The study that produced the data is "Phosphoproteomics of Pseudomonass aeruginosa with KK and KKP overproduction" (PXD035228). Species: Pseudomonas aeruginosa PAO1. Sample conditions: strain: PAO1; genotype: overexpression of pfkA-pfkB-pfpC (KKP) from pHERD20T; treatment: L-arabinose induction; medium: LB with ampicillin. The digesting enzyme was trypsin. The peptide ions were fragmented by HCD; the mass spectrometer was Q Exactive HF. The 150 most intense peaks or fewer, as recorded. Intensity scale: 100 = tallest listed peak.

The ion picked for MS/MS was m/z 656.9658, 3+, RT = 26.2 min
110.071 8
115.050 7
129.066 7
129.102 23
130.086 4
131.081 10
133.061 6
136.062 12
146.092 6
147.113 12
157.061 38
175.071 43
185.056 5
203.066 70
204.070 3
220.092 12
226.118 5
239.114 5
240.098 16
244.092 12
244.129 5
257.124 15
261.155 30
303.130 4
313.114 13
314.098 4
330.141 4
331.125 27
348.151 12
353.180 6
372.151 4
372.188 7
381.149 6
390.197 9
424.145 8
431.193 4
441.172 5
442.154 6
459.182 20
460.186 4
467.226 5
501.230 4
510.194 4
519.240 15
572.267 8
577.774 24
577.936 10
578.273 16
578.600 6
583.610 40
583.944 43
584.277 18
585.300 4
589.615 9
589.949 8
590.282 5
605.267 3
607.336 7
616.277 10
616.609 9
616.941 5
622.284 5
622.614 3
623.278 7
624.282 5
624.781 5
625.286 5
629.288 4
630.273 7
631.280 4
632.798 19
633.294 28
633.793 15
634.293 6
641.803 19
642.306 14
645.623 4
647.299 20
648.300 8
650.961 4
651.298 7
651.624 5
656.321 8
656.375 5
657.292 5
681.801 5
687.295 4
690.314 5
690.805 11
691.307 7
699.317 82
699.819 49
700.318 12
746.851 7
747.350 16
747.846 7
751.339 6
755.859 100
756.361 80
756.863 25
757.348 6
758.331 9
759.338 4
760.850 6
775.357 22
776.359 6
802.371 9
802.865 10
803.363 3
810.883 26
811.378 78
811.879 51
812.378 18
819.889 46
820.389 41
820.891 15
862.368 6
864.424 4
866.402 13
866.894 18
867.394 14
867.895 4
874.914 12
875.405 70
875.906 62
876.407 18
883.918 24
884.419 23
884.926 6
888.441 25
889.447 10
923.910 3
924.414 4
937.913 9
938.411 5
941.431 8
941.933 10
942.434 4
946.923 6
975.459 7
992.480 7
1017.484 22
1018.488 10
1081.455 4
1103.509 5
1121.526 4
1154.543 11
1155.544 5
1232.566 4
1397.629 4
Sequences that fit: {"SDQQLDQHELQQEENK": 0.99}
Molecular formula: C79H125N25O34
Precursor error: -3.3 ppm
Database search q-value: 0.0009
Source protein: Lysine--tRNA ligase (lysS, Q9HXU0)
Precursor neutral mass: 1967.876 Da
Order not shown by the fragments: none
Fragment assignments: 147.11 is y1 | 261.16 is y2 | 131.08 is y2^2+ | 390.20 is y3 | 519.24 is y4 | 647.30 is y5 | 775.36 is y6 | 888.44 is y7 | 1017.48 is y8 | 1154.54 is y9 | 577.77 is y9^2+ | 641.80 is y10^2+ | 1397.63 is y11 | 699.32 is y11^2+ | 755.86 is y12^2+ | 819.89 is y13^2+ | 883.92 is y14^2+ | 589.62 is y14^3+ | 941.43 is y15^2+ | 203.07 is b2 | 331.13 is b3 | 459.18 is b4 | 572.27 is b5 | 687.30 is b6 | 1081.46 is b9 | 129.10 is y1-H2O | 130.09 is y1-NH3 | 244.13 is y2-NH3 | 372.19 is y3-H2O | 501.23 is y4-H2O | 629.29 is y5-H2O | 630.27 is y5-NH3 | 757.35 is y6-H2O | 758.33 is y6-NH3 | 632.80 is y10-H2O^2+ | 633.29 is y10-NH3^2+ | 690.31 is y11-H2O^2+ | 690.81 is y11-NH3^2+ | 746.85 is y12-H2O^2+ | 747.35 is y12-NH3^2+ | 810.88 is y13-H2O^2+ | 811.38 is y13-NH3^2+ | 874.91 is y14-H2O^2+ | 875.41 is y14-NH3^2+ | 185.06 is b2-H2O | 313.11 is b3-H2O | 314.10 is b3-NH3 | 441.17 is b4-H2O | 442.15 is b4-NH3 | 175.07 is a2 | 303.13 is a3 | 650.96 is prec-H2O^3+ | 651.30 is prec-NH3^3+ | 244.09 is int(DQ) | 257.12 is int(QQ) | 372.15 is int(DQQ) | 381.15 is int(DQH) | 510.19 is int(DQHE) | 110.07 is H immonium | 204.07 is b2 M+1 | 460.19 is b4 M+1 | 578.27 is y9^2+ M+1 | 589.95 is y14^3+ M+1 | 590.28 is y14^3+ M+2 | 631.28 is y5-NH3 M+1 | 633.79 is y10-NH3^2+ M+1 | 634.29 is y10-NH3^2+ M+2 | 642.31 is y10^2+ M+1 | 648.30 is y5 M+1 | 691.31 is y11-NH3^2+ M+1 | 699.82 is y11^2+ M+1 | 700.32 is y11^2+ M+2 | 747.85 is y12-NH3^2+ M+1 | 756.36 is y12^2+ M+1 | 756.86 is y12^2+ M+2 | 759.34 is y6-NH3 M+1 | 776.36 is y6 M+1 | 811.88 is y13-NH3^2+ M+1 | 812.38 is y13-NH3^2+ M+2 | 820.39 is y13^2+ M+1 | 820.89 is y13^2+ M+2 | 875.91 is y14-NH3^2+ M+1 | 876.41 is y14-NH3^2+ M+2 | 884.42 is y14^2+ M+1 | 884.93 is y14^2+ M+2 | 889.45 is y7 M+1 | 941.93 is y15^2+ M+1 | 942.43 is y15^2+ M+2 | 1018.49 is y8 M+1 | 1155.54 is y9 M+1